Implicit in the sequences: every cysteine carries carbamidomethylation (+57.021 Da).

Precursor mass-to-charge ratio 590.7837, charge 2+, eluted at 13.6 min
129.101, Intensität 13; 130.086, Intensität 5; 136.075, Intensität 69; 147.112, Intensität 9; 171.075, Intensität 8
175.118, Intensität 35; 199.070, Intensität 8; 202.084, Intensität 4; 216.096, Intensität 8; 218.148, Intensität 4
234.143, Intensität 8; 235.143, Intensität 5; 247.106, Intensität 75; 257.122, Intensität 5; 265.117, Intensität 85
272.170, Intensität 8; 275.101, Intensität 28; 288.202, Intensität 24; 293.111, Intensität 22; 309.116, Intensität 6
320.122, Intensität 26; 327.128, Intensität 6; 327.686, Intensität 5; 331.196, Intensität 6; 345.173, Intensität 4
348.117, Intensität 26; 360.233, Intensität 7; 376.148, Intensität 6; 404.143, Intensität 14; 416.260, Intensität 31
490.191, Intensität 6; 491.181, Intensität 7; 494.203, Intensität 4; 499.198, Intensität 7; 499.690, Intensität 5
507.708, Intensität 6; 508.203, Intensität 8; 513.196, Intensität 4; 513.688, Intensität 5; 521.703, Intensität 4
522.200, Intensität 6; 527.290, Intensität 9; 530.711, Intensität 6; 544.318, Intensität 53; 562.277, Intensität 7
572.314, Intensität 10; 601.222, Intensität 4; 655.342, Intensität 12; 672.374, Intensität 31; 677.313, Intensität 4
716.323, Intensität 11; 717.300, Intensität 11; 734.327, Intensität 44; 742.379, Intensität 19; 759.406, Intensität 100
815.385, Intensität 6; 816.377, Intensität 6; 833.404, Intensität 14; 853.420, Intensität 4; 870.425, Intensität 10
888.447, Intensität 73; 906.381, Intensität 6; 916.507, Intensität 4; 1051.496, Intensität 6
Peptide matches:
1. EYESQQQLR (secure, 99%)
Modifications: none
Elemental formula: C49H77N15O19
Monoisotopic mass: 1179.5520 Da
Share of listed intensity explained: 58%
Backbone bonds with an ion: 7 of 8
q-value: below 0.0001
Taxon: Caenorhabditis elegans
Observed mass: 1179.553 Da
Residues whose order the peaks leave open: E1-Y2
Ion assignments: 175.118 y1 | 288.202 y2 | 416.260 y3 | 544.318 y4 | 672.374 y5 | 759.406 y6 | 888.447 y7 | 293.111 b2 | 527.290 y4-NH3 | 655.342 y5-NH3 | 742.379 y6-NH3 | 275.101 b2-H2O | 404.143 b3-H2O | 265.117 a2 | 216.096 int SQ | 257.122 int QQ | 508.203 int YESQ | 136.075 imm Y

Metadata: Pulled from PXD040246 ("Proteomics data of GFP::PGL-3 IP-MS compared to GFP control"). Sample organism: Caenorhabditis elegans. Sample conditions: material: embryos; treatment: heat stress (26 °C); extract: GFP-Trap immunoprecipitation. Digestion: trypsin. Spectra were acquired by HCD fragmentation; the instrument was Orbitrap Exploris 480.